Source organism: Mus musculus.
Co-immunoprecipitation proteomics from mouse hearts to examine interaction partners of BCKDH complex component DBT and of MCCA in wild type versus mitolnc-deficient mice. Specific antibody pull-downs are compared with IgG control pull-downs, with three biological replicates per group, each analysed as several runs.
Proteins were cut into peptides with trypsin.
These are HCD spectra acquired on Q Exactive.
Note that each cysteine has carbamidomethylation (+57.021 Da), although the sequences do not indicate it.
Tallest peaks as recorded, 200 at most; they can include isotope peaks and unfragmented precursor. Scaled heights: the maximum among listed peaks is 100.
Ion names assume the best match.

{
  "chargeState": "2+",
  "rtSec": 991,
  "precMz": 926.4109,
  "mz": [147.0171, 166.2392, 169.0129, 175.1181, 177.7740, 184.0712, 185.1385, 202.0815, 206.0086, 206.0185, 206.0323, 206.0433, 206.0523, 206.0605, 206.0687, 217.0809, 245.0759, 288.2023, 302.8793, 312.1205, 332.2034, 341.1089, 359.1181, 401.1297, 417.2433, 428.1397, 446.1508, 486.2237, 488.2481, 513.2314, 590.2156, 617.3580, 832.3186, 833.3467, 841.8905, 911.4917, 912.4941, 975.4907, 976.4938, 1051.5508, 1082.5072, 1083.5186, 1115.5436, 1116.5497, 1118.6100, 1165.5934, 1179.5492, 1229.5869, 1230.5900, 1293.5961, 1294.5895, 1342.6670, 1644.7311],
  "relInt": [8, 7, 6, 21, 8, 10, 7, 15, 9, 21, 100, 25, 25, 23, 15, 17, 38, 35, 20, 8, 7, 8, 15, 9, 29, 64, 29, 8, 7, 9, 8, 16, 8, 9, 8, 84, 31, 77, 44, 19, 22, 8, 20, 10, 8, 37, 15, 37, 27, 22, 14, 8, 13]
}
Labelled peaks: y1 +R 175.12, y2 +L 288.20, y3 +E 417.24, y5 +TV 617.36, y8 +PNM[Oxidation] 975.49, y8++ 488.25, y10 +GM[Oxidation] 1179.55, y11 +N 1293.60, b2 +DE 245.08, b3 +N 359.12, b4 +S 446.15, y8-CH4SO 911.49, y10-CH4SO 1115.54, y11-CH4SO 1229.59, y12-CH4SO 1342.67, b3-H2O 341.11, b4-H2O 428.14, a2 217.08, y8-CH4SO isotope 912.49, y8 isotope 976.49, y10-CH4SO isotope 1116.55, y11-CH4SO isotope 1230.59, y11 isotope 1294.59
Best match: DENSINGM[Oxidation]PNM[Oxidation]TVELR
ID confidence: confident
Modified residues: oxidation on M8 and oxidation on M11; Formula: C73H122N22O30S2; Explained intensity: 58%; Bond coverage: 10 of 15; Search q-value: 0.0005; Taxon: Mus musculus; Order not shown by the fragments: D1-E2, G7-M8, P9-M11, T12-V13